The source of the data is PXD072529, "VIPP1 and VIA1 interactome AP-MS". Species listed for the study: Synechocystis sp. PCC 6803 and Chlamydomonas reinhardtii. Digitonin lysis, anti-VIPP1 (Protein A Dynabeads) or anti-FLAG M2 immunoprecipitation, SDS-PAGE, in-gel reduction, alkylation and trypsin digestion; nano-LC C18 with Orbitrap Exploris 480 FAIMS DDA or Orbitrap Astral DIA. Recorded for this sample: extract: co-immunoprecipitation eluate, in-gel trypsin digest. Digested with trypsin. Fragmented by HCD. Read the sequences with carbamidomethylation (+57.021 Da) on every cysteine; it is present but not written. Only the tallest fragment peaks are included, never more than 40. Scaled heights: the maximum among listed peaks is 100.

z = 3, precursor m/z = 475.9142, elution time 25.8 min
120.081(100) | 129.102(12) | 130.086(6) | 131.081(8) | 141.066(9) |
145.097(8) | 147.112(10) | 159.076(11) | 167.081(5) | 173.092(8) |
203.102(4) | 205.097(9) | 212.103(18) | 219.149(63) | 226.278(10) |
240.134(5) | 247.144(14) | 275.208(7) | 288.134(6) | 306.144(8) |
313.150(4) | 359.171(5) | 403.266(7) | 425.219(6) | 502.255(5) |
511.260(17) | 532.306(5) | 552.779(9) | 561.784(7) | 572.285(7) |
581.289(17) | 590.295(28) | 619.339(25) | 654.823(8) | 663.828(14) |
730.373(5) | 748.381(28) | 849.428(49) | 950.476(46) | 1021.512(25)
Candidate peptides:
1. VFGTATTESEQKK	near certain, 99%
Molecular formula: C61H100N16O23; Calculated mass: 1424.7147 Da; Explained intensity: 92%; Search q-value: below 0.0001; Precursor neutral mass: 1424.721 Da; Order not fixed by the main ion series: none
Assigned peaks:
ion	m/z
imm(F)	120.08
y(1)-H2O	129.10
y(1)-NH3	130.09
internal GT-CO	131.08
internal GT-H2O	141.07
internal TA-CO	145.10
y(1)	147.11
internal GT	159.08
internal TA	173.09
internal TT	203.10
internal FG	205.10
a(2)	219.15
b(2)	247.14
y(2)	275.21
internal FGT-H2O	288.13
internal FGT	306.14
y(3)	403.27
y(7)++	425.22
y(9)-H2O++	502.26
y(9)++	511.26
y(4)	532.31
y(10)-H2O++	552.78
y(10)++	561.78
y(11)-H2O++	581.29
y(11)++	590.30
y(5)	619.34
y(12)-H2O++	654.82
y(12)++	663.83
y(6)-H2O	730.37
y(6)	748.38
y(7)	849.43
y(8)	950.48
y(9)	1021.51